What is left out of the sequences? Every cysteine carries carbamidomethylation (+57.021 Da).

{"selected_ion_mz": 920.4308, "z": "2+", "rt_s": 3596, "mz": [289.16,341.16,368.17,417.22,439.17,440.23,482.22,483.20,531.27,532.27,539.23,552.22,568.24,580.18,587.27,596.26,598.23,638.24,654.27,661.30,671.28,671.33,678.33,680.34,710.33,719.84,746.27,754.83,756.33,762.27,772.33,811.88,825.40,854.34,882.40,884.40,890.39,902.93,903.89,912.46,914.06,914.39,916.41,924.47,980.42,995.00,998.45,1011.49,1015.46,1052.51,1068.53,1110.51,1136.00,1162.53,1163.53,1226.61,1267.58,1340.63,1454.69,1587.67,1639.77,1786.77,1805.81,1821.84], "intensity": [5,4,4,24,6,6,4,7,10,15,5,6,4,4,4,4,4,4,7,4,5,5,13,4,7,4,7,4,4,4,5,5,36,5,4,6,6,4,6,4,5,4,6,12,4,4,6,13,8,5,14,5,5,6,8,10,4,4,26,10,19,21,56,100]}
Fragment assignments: 289.16 -> y2+, 417.22 -> y4+, 531.27 -> y5+, 678.33 -> y6+, 825.40 -> y7+, 924.47 -> y8+, 1011.49 -> y9+, 1068.53 -> y10+, 1226.61 -> y12+, 1340.63 -> y13+, 1454.69 -> y14+, 671.28 -> b6+, 772.33 -> b7+, 916.41 -> b9+, 1015.46 -> b10+, 1162.53 -> b11+, 661.30 -> y6-NH3+, 811.88 -> y15-H2O++, 368.17 -> b3-H2O+, 482.22 -> b4-H2O+, 483.20 -> b4-NH3+, 596.26 -> b5-H2O+, 654.27 -> b6-NH3+, 998.45 -> b10-NH3+, 1163.53 -> b11+ isotope
What it could be:
1) QAWNNGTGSVFFNGANR, secure
Mods: none; Monoisotopic mass: 1838.8448 Da; Precursor mass error: +1.2 ppm; Explained intensity: 40%; Cleavages seen: 12 of 16; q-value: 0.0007; Protein: TonB-dependent Receptor Plug Domain (SAMN05444388_10978, A0A1M5S0F2); Taxon: Flavobacterium johnsoniae; Observed mass: 1838.847 Da; Peptide ends: one end was not made by the enzyme; Order not shown by the fragments: Q1-W3, G14-A15, N16-R17

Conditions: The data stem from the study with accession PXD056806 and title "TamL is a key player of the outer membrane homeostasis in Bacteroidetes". Origin (species): Flavobacterium johnsoniae. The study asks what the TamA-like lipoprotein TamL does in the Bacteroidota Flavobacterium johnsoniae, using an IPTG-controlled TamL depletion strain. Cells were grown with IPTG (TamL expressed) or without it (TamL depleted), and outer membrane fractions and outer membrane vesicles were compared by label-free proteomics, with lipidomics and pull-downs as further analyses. Experimental condition: medium: CYE medium. Proteins were subjected to digestion with trypsin. The experiment used timsTOF Pro as its mass spectrometer.